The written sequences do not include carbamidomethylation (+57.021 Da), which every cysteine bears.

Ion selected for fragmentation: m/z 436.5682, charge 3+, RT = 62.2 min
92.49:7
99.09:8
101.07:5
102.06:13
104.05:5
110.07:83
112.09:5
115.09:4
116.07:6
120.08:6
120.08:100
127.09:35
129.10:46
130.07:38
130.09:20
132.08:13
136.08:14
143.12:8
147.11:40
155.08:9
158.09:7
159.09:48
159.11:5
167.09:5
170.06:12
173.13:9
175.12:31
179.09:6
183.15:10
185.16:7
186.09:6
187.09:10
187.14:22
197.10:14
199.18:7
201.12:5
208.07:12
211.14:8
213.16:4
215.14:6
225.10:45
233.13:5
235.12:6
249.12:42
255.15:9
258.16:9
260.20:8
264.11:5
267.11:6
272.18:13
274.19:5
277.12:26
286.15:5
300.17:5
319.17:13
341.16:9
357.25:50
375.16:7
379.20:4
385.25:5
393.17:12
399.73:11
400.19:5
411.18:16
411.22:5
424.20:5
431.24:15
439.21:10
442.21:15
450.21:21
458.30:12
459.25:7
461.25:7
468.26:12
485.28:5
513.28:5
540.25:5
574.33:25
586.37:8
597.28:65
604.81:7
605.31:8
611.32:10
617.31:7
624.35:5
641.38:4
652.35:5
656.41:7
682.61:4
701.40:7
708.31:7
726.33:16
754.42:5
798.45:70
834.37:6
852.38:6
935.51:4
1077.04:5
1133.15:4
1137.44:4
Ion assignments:
  147.11 y1
  260.20 y2
  357.25 y3
  458.30 y4
  701.40 y6
  798.45 y7
  399.73 y7^2+
  935.51 y8
  468.26 y8^2+
  604.81 y10^2+
  286.15 b2
  129.10 y1-18
  130.09 y1-17
  459.25 y8-18^2+
  258.16 a2
  341.16 int PGW
  393.17 int WSH-18
  411.18 int WSH
  442.21 int PGWT
  652.35 int PGWTPL
  110.07 imm(H)
  159.09 imm(W)
  605.31 y10^2+ isotope
ID: VWSHPGWTPLK, probability 0.99
Modified residues: none; Molecular formula: C64H90N16O14; Monoisotopic mass: 1306.6822 Da; Mass error: +0.4 ppm; Share of listed intensity explained: 35%; Backbone bonds with an ion: 9 of 10; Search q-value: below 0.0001; Protein: Pre-mRNA processing factor 4 (PRP4)-like domain-containing protein (prpf4, A0A8P4JYP7); Protein's organism: Dicentrarchus labrax; Observed mass: 1306.683 Da; Order not shown by the fragments: G6-W7

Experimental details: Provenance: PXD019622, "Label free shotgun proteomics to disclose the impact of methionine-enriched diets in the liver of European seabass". The biological material was derived from Dicentrarchus labrax. Liver protein extracted in urea/thiourea/CHAPS, 2-D cleanup, SP3 preparation, Trypsin/LysC digestion; nanoLC on 50 cm C18 EASY-Spray column coupled to Q Exactive, positive DDA top-10 HCD; TOP3 precursor-intensity label-free quantification. Conditions of this sample: material: liver; time: 85 days of feeding. Peptides were produced with trypsin as the protease. The spectra were recorded on Q Exactive.